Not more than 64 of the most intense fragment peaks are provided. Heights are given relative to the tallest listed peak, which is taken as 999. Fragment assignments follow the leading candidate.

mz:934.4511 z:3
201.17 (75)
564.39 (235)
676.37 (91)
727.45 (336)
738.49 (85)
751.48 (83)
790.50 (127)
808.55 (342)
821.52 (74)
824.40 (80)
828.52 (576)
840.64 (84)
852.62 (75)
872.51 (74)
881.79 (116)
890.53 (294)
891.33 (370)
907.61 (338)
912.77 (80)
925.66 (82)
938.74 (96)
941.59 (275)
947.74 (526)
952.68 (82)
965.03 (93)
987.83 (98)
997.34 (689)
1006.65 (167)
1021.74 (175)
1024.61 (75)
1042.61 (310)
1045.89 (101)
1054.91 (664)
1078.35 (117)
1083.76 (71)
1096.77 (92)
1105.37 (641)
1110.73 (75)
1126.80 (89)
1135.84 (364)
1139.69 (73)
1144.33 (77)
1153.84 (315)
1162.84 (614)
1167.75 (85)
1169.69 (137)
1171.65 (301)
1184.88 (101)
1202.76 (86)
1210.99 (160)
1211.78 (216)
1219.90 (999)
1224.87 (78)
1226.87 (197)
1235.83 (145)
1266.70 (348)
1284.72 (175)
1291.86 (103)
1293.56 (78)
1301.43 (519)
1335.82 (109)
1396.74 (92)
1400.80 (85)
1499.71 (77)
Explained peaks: y21++ = 1219.90 | y17++ = 997.34 | y18++ = 1054.91 | y19++ = 1105.37 | y7+ = 828.52 | y16++ = 947.74 | y22++ = 1301.43 | y11-H2O+ = 1266.70 | y6+ = 727.45 | y9+ = 1042.61 | y10+ = 1171.65 | y15++ or b8-H2O+ = 890.53 | y8+ = 941.59 | y5+ = 564.39 | y11+ = 1284.72 | y15-H2O++ = 881.79 | b17++ = 987.83 | y16-H2O++ = 938.74 | b6-H2O+ = 676.37 | b21-H2O++ = 1167.75 | b13-H2O+ = 1499.71 | b19-H2O++ = 1110.73 | b2+ = 201.17 | y9-H2O+ = 1024.61
Rank 1: EAYDNTDVNPRELLETLTYGGFQR
How sure: 0.99
Modifications: none | Formula: C122H185N33O43 | Calculated monoisotopic mass: 2800.3304 Da | Precursor error: +0.4 ppm | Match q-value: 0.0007 | Measured neutral mass: 2800.331 Da | Order not shown by the fragments: E1-A2, D4-N5, N9-L13, G20-R24

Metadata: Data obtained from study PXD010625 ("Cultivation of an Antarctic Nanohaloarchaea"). Sample details: run type: fraction series; organism: Candidatus Nanohaloarchaeum antarcticus with Halorubrum lacusprofundi (enrichment co-culture); material: cells (whole cell protein extract); extract: SDS-PAGE gel slice, in-gel trypsin digest; fraction: gel slice below 52 kDa. Proteolysis: trypsin. The measurements were made on Orbitrap Fusion Lumos. Fragment m/z values are accurate only to about 0.5.